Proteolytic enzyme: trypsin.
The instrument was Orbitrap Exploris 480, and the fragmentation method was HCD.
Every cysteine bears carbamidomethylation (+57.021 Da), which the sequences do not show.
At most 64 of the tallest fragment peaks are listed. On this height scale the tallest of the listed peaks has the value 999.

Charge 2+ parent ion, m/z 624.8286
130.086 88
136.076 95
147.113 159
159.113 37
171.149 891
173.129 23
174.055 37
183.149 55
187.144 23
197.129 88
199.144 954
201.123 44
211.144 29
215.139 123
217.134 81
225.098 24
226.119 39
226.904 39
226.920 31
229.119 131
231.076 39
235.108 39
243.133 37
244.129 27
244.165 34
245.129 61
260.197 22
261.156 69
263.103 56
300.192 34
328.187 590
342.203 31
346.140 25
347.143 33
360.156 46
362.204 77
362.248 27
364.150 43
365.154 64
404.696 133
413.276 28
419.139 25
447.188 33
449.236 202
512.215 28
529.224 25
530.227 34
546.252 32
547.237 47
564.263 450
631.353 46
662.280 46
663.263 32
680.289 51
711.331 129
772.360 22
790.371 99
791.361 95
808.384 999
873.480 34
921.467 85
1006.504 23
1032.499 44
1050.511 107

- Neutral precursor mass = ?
  With 1.00728 as the proton mass, (m/z − 1.00728) × 2 = 1247.643 Da.

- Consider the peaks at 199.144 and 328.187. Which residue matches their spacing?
  The distance between the peaks is 129.043, which fits the residue mass of glutamate (E), 129.043.

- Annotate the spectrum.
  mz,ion
147.113,y(1) +K
261.156,y(2) +N
362.204,y(3) +T
449.236,y(4) +S
564.263,y(5) +N(+0.98)
711.331,y(6) +F
808.384,y(7) +P
404.696,y(7) 2+
921.467,y(8) +I
1050.511,y(9) +E
199.144,b(2) +VV
328.187,b(3) +E
130.086,y(1)-NH3
244.129,y(2)-NH3
546.252,y(5)-H2O
547.237,y(5)-NH3
790.371,y(7)-H2O
791.361,y(7)-NH3
1032.499,y(9)-H2O
171.149,a(2)
300.192,a(3)
183.149,internal-IP-CO
201.123,internal-VE-CO
211.144,internal-IP
215.139,internal-EI-CO
217.134,internal-PF-CO
229.119,internal-VE
235.108,internal-FN(+0.98)-CO
243.133,internal-EI
245.129,internal-PF
263.103,internal-FN(+0.98)
342.203,internal-VEI
360.156,internal-PFN(+0.98)
447.188,internal-PFN(+0.98)S
662.280,internal-PFN(+0.98)STN

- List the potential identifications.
  VVEIPFN(+0.98)STNK 99%

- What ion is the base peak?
  At m/z 808.384: y(7), corresponding to the last 7 residues (PFNSTNK), charge 1+.

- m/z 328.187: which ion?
  Ion: b(3). m/z: 328.187. Corresponds to the first 3 residues (VVE), charge 1+.